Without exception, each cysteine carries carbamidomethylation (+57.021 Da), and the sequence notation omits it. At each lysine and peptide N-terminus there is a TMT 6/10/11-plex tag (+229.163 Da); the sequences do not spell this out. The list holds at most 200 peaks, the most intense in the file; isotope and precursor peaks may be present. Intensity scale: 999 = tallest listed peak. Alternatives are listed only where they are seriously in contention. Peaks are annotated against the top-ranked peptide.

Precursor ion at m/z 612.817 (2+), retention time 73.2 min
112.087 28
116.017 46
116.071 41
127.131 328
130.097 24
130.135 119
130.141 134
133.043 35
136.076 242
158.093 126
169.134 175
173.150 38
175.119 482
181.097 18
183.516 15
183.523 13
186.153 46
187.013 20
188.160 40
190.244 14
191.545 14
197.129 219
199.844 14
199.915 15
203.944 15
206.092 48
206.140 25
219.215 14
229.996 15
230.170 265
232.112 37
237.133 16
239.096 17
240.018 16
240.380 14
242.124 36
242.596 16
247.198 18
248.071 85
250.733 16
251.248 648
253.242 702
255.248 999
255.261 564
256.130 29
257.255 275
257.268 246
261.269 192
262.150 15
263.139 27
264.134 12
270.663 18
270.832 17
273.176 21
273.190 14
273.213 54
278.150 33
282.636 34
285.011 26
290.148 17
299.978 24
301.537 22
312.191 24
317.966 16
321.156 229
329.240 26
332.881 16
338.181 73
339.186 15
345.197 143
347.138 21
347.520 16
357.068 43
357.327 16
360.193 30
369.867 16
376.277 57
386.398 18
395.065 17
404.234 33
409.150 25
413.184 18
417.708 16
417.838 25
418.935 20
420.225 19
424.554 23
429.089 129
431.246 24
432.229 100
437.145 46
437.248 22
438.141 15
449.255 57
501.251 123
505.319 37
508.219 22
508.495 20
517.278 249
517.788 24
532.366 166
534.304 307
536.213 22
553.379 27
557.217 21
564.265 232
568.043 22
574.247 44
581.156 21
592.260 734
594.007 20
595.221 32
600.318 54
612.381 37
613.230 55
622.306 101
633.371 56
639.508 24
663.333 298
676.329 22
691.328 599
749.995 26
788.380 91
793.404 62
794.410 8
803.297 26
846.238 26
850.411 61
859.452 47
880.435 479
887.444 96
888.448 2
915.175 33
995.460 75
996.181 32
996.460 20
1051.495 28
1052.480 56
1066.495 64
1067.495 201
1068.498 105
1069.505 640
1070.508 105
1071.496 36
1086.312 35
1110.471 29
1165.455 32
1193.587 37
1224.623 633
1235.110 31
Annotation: 592.260 [b3]; 1224.623 [parent]; 691.328 [b4]; 175.119 [y1]; 880.435 [y7]; 127.131 [reporter]; 534.304 [y4]; 663.333 [a4]; 230.170 [tag ion]; 517.278 [y4-17]; 136.076 [immonium Y]; 564.265 [a3]; 321.156 [y2-17]; 345.197 [b1]; 130.141 [reporter]; 158.093 [y1-17]; 130.135 [reporter]; 432.229 [b2]; 887.444 [b6]; 788.380 [b5]; 338.181 [y2]; 793.404 [y6]; 633.371 [y5]; 859.452 [a6]; 574.247 [b3-18]; 133.043 [immonium C(cam)]; 404.234 [a2]; 360.193 [PVY internal]; 112.087 [immonium R-17]; 437.248 [y3]; 347.138 [SCV internal]; 420.225 [y3-17]; 339.186 [y2 13C]; 794.410 [y6 13C]; 888.448 [b6 13C]
Hits:
1) DSCVPVYR | secure
Mods: only the fixed ones
Chemical formula: C50[13C]4H86N13[15N]O16S
Calculated monoisotopic mass: 1223.6171 Da
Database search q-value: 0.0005
Neutral mass: 1223.619 Da
Residues the ladder does not order: none

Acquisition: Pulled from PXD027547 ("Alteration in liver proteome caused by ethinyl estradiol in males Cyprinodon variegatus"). Sample source (organism): Cyprinodon variegatus. Enzyme: trypsin. Acquisition instrument: LTQ Orbitrap Elite.